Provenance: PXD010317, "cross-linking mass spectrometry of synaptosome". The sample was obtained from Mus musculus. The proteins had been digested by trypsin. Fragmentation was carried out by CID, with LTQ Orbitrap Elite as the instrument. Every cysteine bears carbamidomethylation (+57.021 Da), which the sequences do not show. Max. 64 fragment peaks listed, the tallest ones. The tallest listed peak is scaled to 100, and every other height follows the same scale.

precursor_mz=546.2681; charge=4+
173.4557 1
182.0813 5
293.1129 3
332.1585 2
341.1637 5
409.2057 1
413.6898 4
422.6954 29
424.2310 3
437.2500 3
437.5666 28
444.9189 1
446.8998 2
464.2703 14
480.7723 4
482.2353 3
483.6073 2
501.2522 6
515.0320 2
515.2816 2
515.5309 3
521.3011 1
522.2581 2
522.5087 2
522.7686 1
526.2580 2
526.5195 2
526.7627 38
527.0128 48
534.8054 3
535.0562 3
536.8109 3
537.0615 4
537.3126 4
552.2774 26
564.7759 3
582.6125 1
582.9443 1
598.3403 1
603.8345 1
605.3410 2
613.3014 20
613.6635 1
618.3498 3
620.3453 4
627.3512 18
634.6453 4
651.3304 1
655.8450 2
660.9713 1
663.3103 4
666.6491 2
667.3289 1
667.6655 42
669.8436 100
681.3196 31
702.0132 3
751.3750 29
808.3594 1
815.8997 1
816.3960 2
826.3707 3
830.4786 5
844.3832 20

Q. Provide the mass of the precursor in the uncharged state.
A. 2181.043 Da, which is the difference m/z − 1.00728 multiplied by 4.

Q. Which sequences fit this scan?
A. ALQSPEHHIDPIYEDRVY (0.99)

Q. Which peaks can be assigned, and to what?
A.
y(1) 182.0813
YE internal 293.1129
y(5)-H2O^2+ 332.1585
y(5)^2+ 341.1637
b(11)^3+ 409.2057
y(6)-H2O^2+ 413.6898
y(6)^2+ 422.6954
y(3) 437.2500
b(12)^3+ 446.8998
b(13)^3+ 501.2522
y(4) 552.2774
b(10)^2+ 564.7759
b(15)^3+ 582.6125
b(15)^3+ iso1 582.9443
b(11)^2+ 613.3014
b(16)^3+ 634.6453
y(5)-H2O 663.3103
y(16)^3+ 666.6491
b(17)^3+ 667.6655
b(12)^2+ 669.8436
y(5) 681.3196
b(13)^2+ 751.3750
b(14)^2+ 815.8997
b(14)^2+ iso1 816.3960
y(6)-H2O 826.3707
y(6) 844.3832

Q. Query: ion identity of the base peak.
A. For m/z 669.8436, the assignment is b(12)^2+: the first 12 residues (ALQSPEHHIDPI), charge 2+.

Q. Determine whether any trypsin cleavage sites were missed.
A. No cut occurred after R16, so the count is 1.

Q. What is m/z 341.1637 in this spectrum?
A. The peak at m/z 341.1637 is the ion y(5)^2+, which here means the last 5 residues (EDRVY), charge 2+.

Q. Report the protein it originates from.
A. Catenin delta-2 (Ctnnd2, O35927), residues 409 to 426.